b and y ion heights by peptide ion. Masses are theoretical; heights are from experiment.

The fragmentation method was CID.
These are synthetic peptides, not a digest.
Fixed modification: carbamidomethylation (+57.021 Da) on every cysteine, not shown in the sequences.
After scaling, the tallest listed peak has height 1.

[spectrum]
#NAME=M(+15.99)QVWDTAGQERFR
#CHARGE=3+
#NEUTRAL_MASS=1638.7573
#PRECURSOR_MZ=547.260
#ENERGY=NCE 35
m/z 175.119 intensidad 0.03 <y1+>; m/z 276.101 intensidad 0.13 <b2+>; m/z 304.169 intensidad 0.02 <y4++>; m/z 322.187 intensidad 0.01 <y2+>; m/z 368.198 intensidad 0.02 <y5++>;
m/z 375.170 intensidad 0.20 <b3+>; m/z 432.228 intensidad 0.06 <y7++>; m/z 478.288 intensidad 0.02 <y3+>; m/z 482.752 intensidad 0.22 <y8++>; m/z 540.265 intensidad 0.23 <y9++>;
m/z 561.249 intensidad 0.02 <b4+>; m/z 607.331 intensidad 0.01 <y4+>; m/z 633.305 intensidad 1.00 <y10++>; m/z 659.796 intensidad 0.02 <b11++>; m/z 676.276 intensidad 0.07 <b5+>;
m/z 682.839 intensidad 0.98 <y11++>; m/z 733.330 intensidad 0.03 <b12++>; m/z 735.390 intensidad 0.02 <y5+>; m/z 746.868 intensidad 0.05 <y12++>; m/z 777.324 intensidad 0.03 <b6+>;
m/z 792.411 intensidad 0.06 <y6+>; m/z 848.361 intensidad 0.02 <b7+>; m/z 863.448 intensidad 0.01 <y7+>; m/z 905.382 intensidad 0.01 <b8+>; m/z 964.496 intensidad 0.12 <y8+>;
m/z 1033.441 intensidad 0.01 <b9+>

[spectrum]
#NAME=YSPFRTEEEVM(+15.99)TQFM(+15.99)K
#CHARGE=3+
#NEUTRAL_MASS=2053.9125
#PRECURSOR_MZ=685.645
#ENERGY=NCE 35
m/z 221.112 intensidad 0.01 <y3++>; m/z 251.103 intensidad 0.07 <b2+>; m/z 285.141 intensidad 0.01 <y4++>; m/z 294.148 intensidad 0.02 <y2+>; m/z 326.166 intensidad 0.01 <b5++>;
m/z 409.183 intensidad 0.03 <y6++>; m/z 441.211 intensidad 0.08 <b7++>; m/z 441.217 intensidad 0.08 <y3+>; m/z 458.717 intensidad 0.07 <y7++>; m/z 495.224 intensidad 0.05 <b4+>;
m/z 505.733 intensidad 0.02 <b8++>; m/z 523.238 intensidad 0.03 <y8++>; m/z 569.275 intensidad 0.05 <y4+>; m/z 570.254 intensidad 0.07 <b9++>; m/z 587.760 intensidad 0.02 <y9++>;
m/z 619.788 intensidad 0.11 <b10++>; m/z 651.325 intensidad 0.02 <b5+>; m/z 652.281 intensidad 0.02 <y10++>; m/z 670.323 intensidad 0.19 <y5+>; m/z 693.306 intensidad 0.02 <b11++>;
m/z 702.805 intensidad 0.01 <y11++>; m/z 743.830 intensidad 0.03 <b12++>; m/z 752.373 intensidad 0.01 <b6+>; m/z 780.855 intensidad 0.02 <y12++>; m/z 807.859 intensidad 0.06 <b13++>;
m/z 817.358 intensidad 0.17 <y6+>; m/z 854.389 intensidad 0.03 <y13++>; m/z 881.393 intensidad 0.05 <b14++>; m/z 881.415 intensidad 0.05 <b7+>; m/z 902.916 intensidad 1.00 <y14++>;
m/z 916.427 intensidad 0.03 <y7+>; m/z 946.432 intensidad 0.08 <y15++>; m/z 954.911 intensidad 0.07 <b15++>; m/z 1010.458 intensidad 0.02 <b8+>; m/z 1045.469 intensidad 0.01 <y8+>;
m/z 1139.500 intensidad 0.03 <b9+>; m/z 1174.512 intensidad 0.01 <y9+>; m/z 1238.569 intensidad 0.01 <b10+>; m/z 1385.604 intensidad 0.01 <b11+>; m/z 1614.710 intensidad 0.01 <b13+>

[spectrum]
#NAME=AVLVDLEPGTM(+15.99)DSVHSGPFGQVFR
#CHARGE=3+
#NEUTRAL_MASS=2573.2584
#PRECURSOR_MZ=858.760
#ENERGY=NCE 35
m/z 275.161 intensidad 0.01 <y4++>; m/z 284.197 intensidad 0.01 <b3+>; m/z 322.187 intensidad 0.01 <y2+>; m/z 377.206 intensidad 0.01 <y6++>; m/z 383.265 intensidad 0.02 <b4+>;
m/z 421.256 intensidad 0.01 <y3+>; m/z 425.732 intensidad 0.01 <y7++>; m/z 454.243 intensidad 0.01 <y8++>; m/z 498.292 intensidad 0.02 <b5+>; m/z 549.314 intensidad 0.01 <y4+>;
m/z 566.288 intensidad 0.01 <y10++>; m/z 606.336 intensidad 0.01 <y5+>; m/z 611.376 intensidad 0.04 <b6+>; m/z 615.823 intensidad 0.01 <y11++>; m/z 659.339 intensidad 0.01 <y12++>;
m/z 716.852 intensidad 0.01 <y13++>; m/z 740.419 intensidad 0.18 <b7+>; m/z 753.404 intensidad 0.01 <y6+>; m/z 790.885 intensidad 0.02 <b15++>; m/z 834.401 intensidad 0.02 <b16++>;
m/z 837.472 intensidad 0.06 <b8+>; m/z 850.457 intensidad 0.04 <y7+>; m/z 862.912 intensidad 0.01 <b17++>; m/z 869.404 intensidad 0.02 <y16++>; m/z 894.493 intensidad 0.01 <b9+>;
m/z 907.478 intensidad 0.01 <y8+>; m/z 911.438 intensidad 0.01 <b18++>; m/z 917.931 intensidad 1.00 <y17++>; m/z 982.452 intensidad 0.19 <y18++>; m/z 994.510 intensidad 0.01 <y9+>;
m/z 995.541 intensidad 0.01 <b10+>; m/z 1013.483 intensidad 0.01 <b20++>; m/z 1038.994 intensidad 0.11 <y19++>; m/z 1077.512 intensidad 0.01 <b21++>; m/z 1127.046 intensidad 0.01 <b22++>;
m/z 1131.569 intensidad 0.02 <y10+>; m/z 1142.576 intensidad 0.01 <b11+>; m/z 1200.581 intensidad 0.01 <b23++>; m/z 1230.638 intensidad 0.01 <y11+>; m/z 1252.118 intensidad 0.01 <y23++>;
m/z 1257.603 intensidad 0.01 <b12+>; m/z 1317.670 intensidad 0.01 <y12+>; m/z 1432.697 intensidad 0.01 <y13+>; m/z 1443.704 intensidad 0.01 <b14+>; m/z 1579.732 intensidad 0.01 <y14+>

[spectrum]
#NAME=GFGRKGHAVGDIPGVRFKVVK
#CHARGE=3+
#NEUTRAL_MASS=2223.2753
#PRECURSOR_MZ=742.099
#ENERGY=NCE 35
m/z 237.176 intensidad 0.01 <y4++>; m/z 246.181 intensidad 0.02 <y2+>; m/z 262.119 intensidad 0.01 <b3+>; m/z 302.172 intensidad 0.01 <b6++>; m/z 345.250 intensidad 0.02 <y3+>;
m/z 370.701 intensidad 0.02 <b7++>; m/z 406.220 intensidad 0.04 <b8++>; m/z 418.220 intensidad 0.03 <b4+>; m/z 438.295 intensidad 0.01 <y7++>; m/z 455.754 intensidad 0.12 <b9++>;
m/z 473.345 intensidad 0.02 <y4+>; m/z 484.265 intensidad 0.03 <b10++>; m/z 515.332 intensidad 0.13 <y9++>; m/z 541.778 intensidad 0.31 <b11++>; m/z 546.315 intensidad 0.04 <b5+>;
m/z 571.874 intensidad 1.00 <y10++>; m/z 598.320 intensidad 0.34 <b12++>; m/z 603.336 intensidad 0.03 <b6+>; m/z 620.413 intensidad 0.03 <y5+>; m/z 629.388 intensidad 0.04 <y11++>;
m/z 646.847 intensidad 0.04 <b13++>; m/z 707.432 intensidad 0.04 <y13++>; m/z 776.514 intensidad 0.03 <y6+>; m/z 811.432 intensidad 0.04 <b8+>; m/z 811.480 intensidad 0.04 <y15++>;
m/z 875.583 intensidad 0.06 <y7+>; m/z 876.476 intensidad 0.04 <b17++>; m/z 904.039 intensidad 0.03 <y17++>; m/z 910.501 intensidad 0.06 <b9+>; m/z 932.604 intensidad 0.07 <y8+>;
m/z 940.524 intensidad 0.17 <b18++>; m/z 967.522 intensidad 0.04 <b10+>; m/z 982.089 intensidad 0.09 <y18++>; m/z 990.058 intensidad 0.13 <b19++>; m/z 1010.600 intensidad 0.02 <y19++>;
m/z 1029.657 intensidad 0.38 <y9+>; m/z 1039.592 intensidad 0.61 <b20++>; m/z 1082.549 intensidad 0.61 <b11+>; m/z 1142.741 intensidad 0.05 <y10+>; m/z 1195.633 intensidad 0.06 <b12+>;
m/z 1257.768 intensidad 0.03 <y11+>; m/z 1314.789 intensidad 0.02 <y12+>; m/z 1349.707 intensidad 0.01 <b14+>; m/z 1413.858 intensidad 0.01 <y13+>

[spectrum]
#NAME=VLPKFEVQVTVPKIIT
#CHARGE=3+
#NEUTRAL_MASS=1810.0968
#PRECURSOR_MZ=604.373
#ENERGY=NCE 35
m/z 213.160 intensidad 0.05 <b2+>; m/z 233.150 intensidad 0.01 <y2+>; m/z 286.194 intensidad 0.01 <y5++>; m/z 293.192 intensidad 0.01 <b5++>; m/z 310.213 intensidad 0.01 <b3+>;
m/z 335.729 intensidad 0.01 <y6++>; m/z 346.234 intensidad 0.01 <y3+>; m/z 357.713 intensidad 0.01 <b6++>; m/z 386.252 intensidad 0.01 <y7++>; m/z 435.787 intensidad 0.02 <y8++>;
m/z 438.307 intensidad 0.01 <b4+>; m/z 471.276 intensidad 0.09 <b8++>; m/z 474.329 intensidad 0.01 <y4+>; m/z 499.816 intensidad 0.02 <y9++>; m/z 520.811 intensidad 0.22 <b9++>;
m/z 549.350 intensidad 0.01 <y10++>; m/z 571.334 intensidad 0.83 <b10++>; m/z 571.381 intensidad 0.83 <y5+>; m/z 585.376 intensidad 0.01 <b5+>; m/z 613.871 intensidad 0.01 <y11++>;
m/z 620.869 intensidad 0.09 <b11++>; m/z 669.395 intensidad 0.01 <b12++>; m/z 670.450 intensidad 0.07 <y6+>; m/z 714.419 intensidad 0.02 <b6+>; m/z 733.443 intensidad 0.01 <b13++>;
m/z 751.453 intensidad 0.01 <y13++>; m/z 771.497 intensidad 0.16 <y7+>; m/z 789.984 intensidad 0.28 <b14++>; m/z 799.979 intensidad 0.45 <y14++>; m/z 813.487 intensidad 0.04 <b7+>;
m/z 846.527 intensidad 1.00 <b15++>; m/z 856.521 intensidad 0.01 <y15++>; m/z 870.566 intensidad 0.04 <y8+>; m/z 941.545 intensidad 0.06 <b8+>; m/z 998.624 intensidad 0.01 <y9+>;
m/z 1040.614 intensidad 0.02 <b9+>; m/z 1097.693 intensidad 0.01 <y10+>; m/z 1141.662 intensidad 0.01 <b10+>; m/z 1240.730 intensidad 0.02 <b11+>

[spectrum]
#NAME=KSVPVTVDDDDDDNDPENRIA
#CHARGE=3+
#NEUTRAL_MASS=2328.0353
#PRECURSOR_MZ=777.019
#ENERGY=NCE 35
m/z 237.145 intensidad 0.01 <y4++>; m/z 256.166 intensidad 0.01 <b5++>; m/z 315.203 intensidad 0.05 <b3+>; m/z 350.193 intensidad 0.15 <y6++>; m/z 356.224 intensidad 0.01 <b7++>;
m/z 359.240 intensidad 0.05 <y3+>; m/z 407.706 intensidad 0.02 <y7++>; m/z 412.255 intensidad 0.01 <b4+>; m/z 464.728 intensidad 0.02 <y8++>; m/z 473.283 intensidad 0.08 <y4+>;
m/z 511.324 intensidad 0.14 <b5+>; m/z 522.241 intensidad 0.03 <y9++>; m/z 528.764 intensidad 0.01 <b10++>; m/z 586.278 intensidad 0.01 <b11++>; m/z 602.326 intensidad 0.02 <y5+>;
m/z 612.372 intensidad 0.06 <b6+>; m/z 637.268 intensidad 0.02 <y11++>; m/z 643.791 intensidad 0.02 <b12++>; m/z 694.782 intensidad 0.02 <y12++>; m/z 699.378 intensidad 0.45 <y6+>;
m/z 701.304 intensidad 0.08 <b13++>; m/z 711.440 intensidad 0.35 <b7+>; m/z 752.295 intensidad 0.05 <y13++>; m/z 758.326 intensidad 0.14 <b14++>; m/z 809.809 intensidad 0.24 <y14++>;
m/z 814.405 intensidad 0.12 <y7+>; m/z 815.839 intensidad 0.67 <b15++>; m/z 826.467 intensidad 0.05 <b8+>; m/z 859.343 intensidad 0.02 <y15++>; m/z 864.366 intensidad 0.01 <b16++>;
m/z 909.867 intensidad 0.19 <y16++>; m/z 928.448 intensidad 0.09 <y8+>; m/z 928.887 intensidad 0.09 <b17++>; m/z 941.494 intensidad 0.01 <b9+>; m/z 959.401 intensidad 0.01 <y17++>;
m/z 985.909 intensidad 0.12 <b18++>; m/z 1007.927 intensidad 0.25 <y18++>; m/z 1043.475 intensidad 0.02 <y9+>; m/z 1056.521 intensidad 0.10 <b10+>; m/z 1057.461 intensidad 0.05 <y19++>;
m/z 1063.959 intensidad 1.00 <b19++>; m/z 1100.977 intensidad 0.01 <y20++>; m/z 1120.501 intensidad 0.10 <b20++>; m/z 1158.502 intensidad 0.02 <y10+>; m/z 1171.548 intensidad 0.01 <b11+>;
m/z 1273.529 intensidad 0.02 <y11+>; m/z 1286.575 intensidad 0.02 <b12+>; m/z 1388.556 intensidad 0.01 <y12+>; m/z 1401.602 intensidad 0.02 <b13+>; m/z 1503.583 intensidad 0.01 <y13+>;
m/z 1515.645 intensidad 0.01 <b14+>; m/z 1618.610 intensidad 0.01 <y14+>; m/z 1630.672 intensidad 0.07 <b15+>

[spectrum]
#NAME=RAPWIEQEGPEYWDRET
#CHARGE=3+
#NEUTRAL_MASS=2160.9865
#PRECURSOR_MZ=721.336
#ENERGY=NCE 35
m/z 228.146 intensidad 0.02 <b2+>; m/z 249.108 intensidad 0.02 <y2+>; m/z 256.142 intensidad 0.01 <b4++>; m/z 312.684 intensidad 0.02 <b5++>; m/z 325.198 intensidad 0.01 <b3+>;
m/z 377.206 intensidad 0.09 <b6++>; m/z 405.209 intensidad 0.11 <y3+>; m/z 435.193 intensidad 0.07 <y6++>; m/z 441.235 intensidad 0.05 <b7++>; m/z 505.756 intensidad 0.51 <b8++>;
m/z 511.278 intensidad 0.12 <b4+>; m/z 520.236 intensidad 0.38 <y4+>; m/z 534.267 intensidad 0.49 <b9++>; m/z 548.241 intensidad 0.36 <y8++>; m/z 576.751 intensidad 0.28 <y9++>;
m/z 582.793 intensidad 0.06 <b10++>; m/z 624.362 intensidad 0.34 <b5+>; m/z 641.273 intensidad 0.16 <y10++>; m/z 647.315 intensidad 0.47 <b11++>; m/z 705.302 intensidad 0.15 <y11++>;
m/z 706.315 intensidad 0.50 <y5+>; m/z 728.846 intensidad 0.18 <b12++>; m/z 753.404 intensidad 0.25 <b6+>; m/z 769.823 intensidad 0.15 <y12++>; m/z 821.886 intensidad 0.58 <b13++>;
m/z 826.365 intensidad 0.03 <y13++>; m/z 869.379 intensidad 0.29 <y6+>; m/z 879.400 intensidad 0.30 <b14++>; m/z 881.463 intensidad 0.20 <b7+>; m/z 919.405 intensidad 0.03 <y14++>;
m/z 957.450 intensidad 0.59 <b15++>; m/z 967.931 intensidad 0.09 <y15++>; m/z 998.421 intensidad 0.03 <y7+>; m/z 1003.450 intensidad 0.01 <y16++>; m/z 1010.505 intensidad 0.34 <b8+>;
m/z 1021.971 intensidad 1.00 <b16++>; m/z 1067.527 intensidad 0.32 <b9+>; m/z 1095.474 intensidad 0.19 <y8+>; m/z 1152.496 intensidad 0.25 <y9+>; m/z 1164.580 intensidad 0.01 <b10+>;
m/z 1281.538 intensidad 0.05 <y10+>; m/z 1293.622 intensidad 0.05 <b11+>; m/z 1409.597 intensidad 0.01 <y11+>; m/z 1456.686 intensidad 0.01 <b12+>; m/z 1538.639 intensidad 0.01 <y12+>

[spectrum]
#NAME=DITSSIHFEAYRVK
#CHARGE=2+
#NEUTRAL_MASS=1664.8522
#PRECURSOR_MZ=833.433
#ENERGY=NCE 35
m/z 246.181 intensidad 0.01 <y2+>; m/z 330.166 intensidad 0.05 <b3+>; m/z 402.282 intensidad 0.08 <y3+>; m/z 417.198 intensidad 0.02 <b4+>; m/z 451.224 intensidad 0.02 <b8++>;
m/z 504.230 intensidad 0.03 <b5+>; m/z 525.280 intensidad 0.10 <y8++>; m/z 551.264 intensidad 0.01 <b10++>; m/z 565.346 intensidad 0.13 <y4+>; m/z 617.314 intensidad 0.03 <b6+>;
m/z 625.338 intensidad 0.09 <y10++>; m/z 632.796 intensidad 0.03 <b11++>; m/z 636.383 intensidad 0.33 <y5+>; m/z 668.854 intensidad 0.21 <y11++>; m/z 710.846 intensidad 0.36 <b12++>;
m/z 719.378 intensidad 0.50 <y12++>; m/z 754.373 intensidad 0.29 <b7+>; m/z 760.381 intensidad 0.48 <b13++>; m/z 765.425 intensidad 0.39 <y6+>; m/z 775.920 intensidad 0.70 <y13++>;
m/z 901.441 intensidad 0.19 <b8+>; m/z 912.494 intensidad 0.71 <y7+>; m/z 1030.484 intensidad 0.26 <b9+>; m/z 1049.553 intensidad 1.00 <y8+>; m/z 1101.521 intensidad 0.13 <b10+>;
m/z 1162.637 intensidad 0.18 <y9+>; m/z 1249.669 intensidad 0.10 <y10+>; m/z 1264.584 intensidad 0.10 <b11+>; m/z 1336.701 intensidad 0.09 <y11+>; m/z 1420.686 intensidad 0.05 <b12+>;
m/z 1437.749 intensidad 0.05 <y12+>; m/z 1519.754 intensidad 0.02 <b13+>

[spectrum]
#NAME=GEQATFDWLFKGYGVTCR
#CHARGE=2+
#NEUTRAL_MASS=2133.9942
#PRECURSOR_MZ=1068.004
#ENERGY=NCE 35
m/z 315.130 intensidad 0.01 <b3+>; m/z 335.150 intensidad 0.01 <y2+>; m/z 386.167 intensidad 0.02 <b4+>; m/z 436.197 intensidad 0.07 <y3+>; m/z 487.215 intensidad 0.03 <b5+>;
m/z 535.266 intensidad 0.03 <y4+>; m/z 544.271 intensidad 0.01 <y9++>; m/z 592.287 intensidad 0.15 <y5+>; m/z 600.813 intensidad 0.02 <y10++>; m/z 634.283 intensidad 0.03 <b6+>;
m/z 662.322 intensidad 0.01 <b11++>; m/z 690.833 intensidad 0.01 <b12++>; m/z 693.853 intensidad 0.08 <y11++>; m/z 749.310 intensidad 0.09 <b7+>; m/z 751.366 intensidad 0.03 <y12++>;
m/z 755.350 intensidad 0.12 <y6+>; m/z 772.364 intensidad 0.02 <b13++>; m/z 812.372 intensidad 1.00 <y7+>; m/z 824.901 intensidad 0.07 <y13++>; m/z 850.409 intensidad 0.03 <b15++>;
m/z 875.424 intensidad 0.16 <y14++>; m/z 910.943 intensidad 0.10 <y15++>; m/z 935.389 intensidad 0.10 <b8+>; m/z 940.467 intensidad 0.48 <y8+>; m/z 974.972 intensidad 0.16 <y16++>;
m/z 980.949 intensidad 0.07 <b17++>; m/z 1039.494 intensidad 0.19 <y17++>; m/z 1048.473 intensidad 0.15 <b9+>; m/z 1087.535 intensidad 0.61 <y9+>; m/z 1195.542 intensidad 0.12 <b10+>;
m/z 1200.619 intensidad 0.37 <y10+>; m/z 1323.637 intensidad 0.05 <b11+>; m/z 1380.658 intensidad 0.06 <b12+>; m/z 1386.699 intensidad 0.88 <y11+>; m/z 1501.726 intensidad 0.33 <y12+>;
m/z 1543.722 intensidad 0.11 <b13+>; m/z 1600.743 intensidad 0.02 <b14+>; m/z 1648.794 intensidad 0.18 <y13+>; m/z 1699.812 intensidad 0.06 <b15+>; m/z 1749.842 intensidad 0.10 <y14+>;
m/z 1800.859 intensidad 0.02 <b16+>; m/z 1820.879 intensidad 0.03 <y15+>; m/z 1948.937 intensidad 0.01 <y16+>; m/z 1960.890 intensidad 0.03 <b17+>

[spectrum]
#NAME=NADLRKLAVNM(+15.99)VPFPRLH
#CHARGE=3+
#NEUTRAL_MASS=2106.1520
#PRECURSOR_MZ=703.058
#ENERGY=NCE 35
m/z 213.135 intensidad 0.01 <y3++>; m/z 261.661 intensidad 0.01 <y4++>; m/z 269.161 intensidad 0.01 <y2+>; m/z 301.114 intensidad 0.01 <b3+>; m/z 335.195 intensidad 0.01 <y5++>;
m/z 349.701 intensidad 0.01 <b6++>; m/z 383.722 intensidad 0.05 <y6++>; m/z 414.198 intensidad 0.01 <b4+>; m/z 425.262 intensidad 0.01 <y3+>; m/z 433.256 intensidad 0.01 <y7++>;
m/z 441.761 intensidad 0.01 <b8++>; m/z 491.296 intensidad 0.02 <b9++>; m/z 522.315 intensidad 0.10 <y4+>; m/z 548.317 intensidad 0.03 <b10++>; m/z 563.795 intensidad 0.06 <y9++>;
m/z 570.299 intensidad 0.04 <b5+>; m/z 613.329 intensidad 0.11 <y10++>; m/z 621.835 intensidad 0.07 <b11++>; m/z 648.848 intensidad 0.07 <y11++>; m/z 669.383 intensidad 0.03 <y5+>;
m/z 671.369 intensidad 0.36 <b12++>; m/z 698.394 intensidad 0.01 <b6+>; m/z 766.436 intensidad 1.00 <y6+>; m/z 769.437 intensidad 0.01 <y13++>; m/z 793.430 intensidad 0.04 <b14++>;
m/z 811.478 intensidad 0.02 <b7+>; m/z 847.488 intensidad 0.03 <y14++>; m/z 865.504 intensidad 0.09 <y7+>; m/z 882.516 intensidad 0.04 <b8+>; m/z 904.030 intensidad 0.04 <y15++>;
m/z 920.007 intensidad 0.02 <b16++>; m/z 961.543 intensidad 0.03 <y16++>; m/z 976.549 intensidad 0.13 <b17++>; m/z 981.584 intensidad 0.05 <b9+>; m/z 1012.540 intensidad 0.02 <y8+>;
m/z 1095.627 intensidad 0.01 <b10+>; m/z 1126.583 intensidad 0.02 <y9+>; m/z 1225.651 intensidad 0.01 <y10+>; m/z 1242.662 intensidad 0.01 <b11+>; m/z 1296.688 intensidad 0.01 <y11+>;
m/z 1341.731 intensidad 0.01 <b12+>; m/z 1682.905 intensidad 0.01 <b15+>

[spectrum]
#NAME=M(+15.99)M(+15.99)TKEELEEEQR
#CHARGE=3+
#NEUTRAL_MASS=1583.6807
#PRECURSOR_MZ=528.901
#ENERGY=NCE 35
m/z 152.092 intensidad 0.01 <y2++>; m/z 175.119 intensidad 0.07 <y1+>; m/z 216.614 intensidad 0.01 <y3++>; m/z 262.614 intensidad 0.01 <b4++>; m/z 281.135 intensidad 0.03 <y4++>;
m/z 295.078 intensidad 0.12 <b2+>; m/z 303.178 intensidad 0.35 <y2+>; m/z 327.135 intensidad 0.04 <b5++>; m/z 345.656 intensidad 0.05 <y5++>; m/z 391.657 intensidad 0.08 <b6++>;
m/z 396.126 intensidad 0.03 <b3+>; m/z 402.198 intensidad 0.19 <y6++>; m/z 432.220 intensidad 0.38 <y3+>; m/z 448.199 intensidad 0.63 <b7++>; m/z 466.720 intensidad 0.04 <y7++>;
m/z 512.720 intensidad 0.33 <b8++>; m/z 524.221 intensidad 0.01 <b4+>; m/z 531.241 intensidad 0.01 <y8++>; m/z 561.263 intensidad 1.00 <y4+>; m/z 577.241 intensidad 0.26 <b9++>;
m/z 595.288 intensidad 0.09 <y9++>; m/z 641.763 intensidad 0.23 <b10++>; m/z 645.812 intensidad 0.52 <y10++>; m/z 653.263 intensidad 0.05 <b5+>; m/z 690.305 intensidad 0.89 <y5+>;
m/z 705.792 intensidad 0.06 <b11++>; m/z 719.330 intensidad 0.13 <y11++>; m/z 782.306 intensidad 0.23 <b6+>; m/z 803.389 intensidad 0.14 <y6+>; m/z 895.390 intensidad 0.15 <b7+>;
m/z 932.432 intensidad 0.02 <y7+>; m/z 1024.433 intensidad 0.05 <b8+>; m/z 1061.475 intensidad 0.01 <y8+>; m/z 1153.475 intensidad 0.01 <b9+>; m/z 1189.570 intensidad 0.01 <y9+>;
m/z 1282.518 intensidad 0.01 <b10+>